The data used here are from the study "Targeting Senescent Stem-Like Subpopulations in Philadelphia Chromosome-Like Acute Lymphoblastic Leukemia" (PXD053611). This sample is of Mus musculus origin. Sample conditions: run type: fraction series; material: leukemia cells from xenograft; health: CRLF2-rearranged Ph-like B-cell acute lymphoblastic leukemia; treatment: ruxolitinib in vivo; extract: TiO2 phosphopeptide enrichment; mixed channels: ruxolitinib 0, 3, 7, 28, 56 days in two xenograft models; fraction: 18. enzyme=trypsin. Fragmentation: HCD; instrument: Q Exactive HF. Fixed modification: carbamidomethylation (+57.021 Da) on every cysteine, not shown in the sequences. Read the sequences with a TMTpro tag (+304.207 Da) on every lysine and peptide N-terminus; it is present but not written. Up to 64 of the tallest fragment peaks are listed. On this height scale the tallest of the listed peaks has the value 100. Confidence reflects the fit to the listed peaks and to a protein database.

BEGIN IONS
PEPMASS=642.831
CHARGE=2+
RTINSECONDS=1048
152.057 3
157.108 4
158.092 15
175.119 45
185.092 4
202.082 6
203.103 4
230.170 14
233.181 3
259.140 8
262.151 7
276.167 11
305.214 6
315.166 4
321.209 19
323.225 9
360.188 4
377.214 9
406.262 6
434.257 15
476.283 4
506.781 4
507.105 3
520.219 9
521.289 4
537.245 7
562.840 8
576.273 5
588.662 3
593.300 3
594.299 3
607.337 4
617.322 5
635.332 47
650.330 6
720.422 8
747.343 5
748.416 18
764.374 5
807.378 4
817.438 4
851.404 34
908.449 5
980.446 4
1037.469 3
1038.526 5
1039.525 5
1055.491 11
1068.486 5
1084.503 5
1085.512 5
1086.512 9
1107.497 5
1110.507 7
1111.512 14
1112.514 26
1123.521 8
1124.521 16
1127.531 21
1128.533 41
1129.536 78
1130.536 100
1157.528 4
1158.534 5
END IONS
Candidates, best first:
- ESNICTTR - 0.99
Modifications: only the fixed ones
Calculated mass: 1283.6464 Da
Explained intensity: 37%
Observed mass: 1283.647 Da
Order taken from the database: none
Peak annotations: y1 (175.119) | y2 (276.167) | y3 (377.214) | y4 (537.245) | y5 (650.330) | y6 (764.374) | y7 (851.404) | b1 (434.257) | b2 (521.289) | b3 (635.332) | b4 (748.416) | b5 (908.449) | y1-H2O (157.108) | y1-NH3 (158.092) | y2-NH3 (259.140) | y3-NH3 (360.188) | y4-NH3 (520.219) | y6-NH3 (747.343) | b3-H2O (617.322) | a1 (406.262) | a3 (607.337) | a4 (720.422) | internal SNI (315.166) | tag ion (305.214)